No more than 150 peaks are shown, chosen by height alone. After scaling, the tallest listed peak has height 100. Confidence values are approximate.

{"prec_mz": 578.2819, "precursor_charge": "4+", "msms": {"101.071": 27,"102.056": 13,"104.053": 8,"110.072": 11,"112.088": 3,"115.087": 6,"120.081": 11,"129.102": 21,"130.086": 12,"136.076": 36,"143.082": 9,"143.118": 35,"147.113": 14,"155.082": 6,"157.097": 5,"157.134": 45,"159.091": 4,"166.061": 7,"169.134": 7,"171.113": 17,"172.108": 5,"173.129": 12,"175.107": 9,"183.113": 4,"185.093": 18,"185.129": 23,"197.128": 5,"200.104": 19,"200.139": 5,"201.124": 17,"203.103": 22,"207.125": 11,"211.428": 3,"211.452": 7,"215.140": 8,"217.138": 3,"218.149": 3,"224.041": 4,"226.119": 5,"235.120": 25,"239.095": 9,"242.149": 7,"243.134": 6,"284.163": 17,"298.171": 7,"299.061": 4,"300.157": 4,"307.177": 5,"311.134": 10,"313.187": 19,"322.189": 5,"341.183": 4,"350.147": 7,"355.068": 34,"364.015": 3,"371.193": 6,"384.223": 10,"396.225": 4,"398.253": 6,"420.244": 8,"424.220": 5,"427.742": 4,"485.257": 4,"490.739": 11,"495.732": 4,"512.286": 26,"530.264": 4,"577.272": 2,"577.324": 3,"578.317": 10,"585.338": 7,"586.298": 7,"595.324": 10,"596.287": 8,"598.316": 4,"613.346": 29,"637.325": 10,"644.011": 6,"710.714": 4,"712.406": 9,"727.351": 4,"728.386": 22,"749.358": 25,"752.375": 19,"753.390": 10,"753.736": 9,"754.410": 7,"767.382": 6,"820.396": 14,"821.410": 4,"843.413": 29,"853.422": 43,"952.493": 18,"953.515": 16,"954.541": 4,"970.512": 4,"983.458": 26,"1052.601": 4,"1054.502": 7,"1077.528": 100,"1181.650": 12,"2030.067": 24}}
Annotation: y1 +K 147.113; y19²⁺ 1077.528; b4 398.253; b5 +N 512.286; b6 +T 613.346; b6²⁺ 307.177; b7 +V 712.406; b9²⁺ +QE 485.257; y1-H2O 129.102; y1-NH3 130.086; b6-H2O 595.324; b6-H2O²⁺ 298.171; b9-NH3 952.493; int AGI 242.149; int QEL 371.193; imm Q 101.071; imm E 102.056; imm M 104.053; imm R-NH3 112.088
Candidate sequences:
#1 RAGINTVQELANKTEEDM(ox)M(ox)K	90%
Modified residues: oxidation on M18 and oxidation on M19 | Explained intensity: 26% | Backbone bonds with an ion: 7 of 19 | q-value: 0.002 | Measured neutral mass: 2309.098 Da | Order taken from the database: A2-I4, Q8-E9, L10-M19

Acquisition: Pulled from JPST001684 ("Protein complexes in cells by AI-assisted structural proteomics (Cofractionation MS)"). The analysed material came from Bacillus subtilis subsp. subtilis str. 168. Experimental condition: strain: 168. Proteins were proteolysed with trypsin. Data were collected on Q Exactive.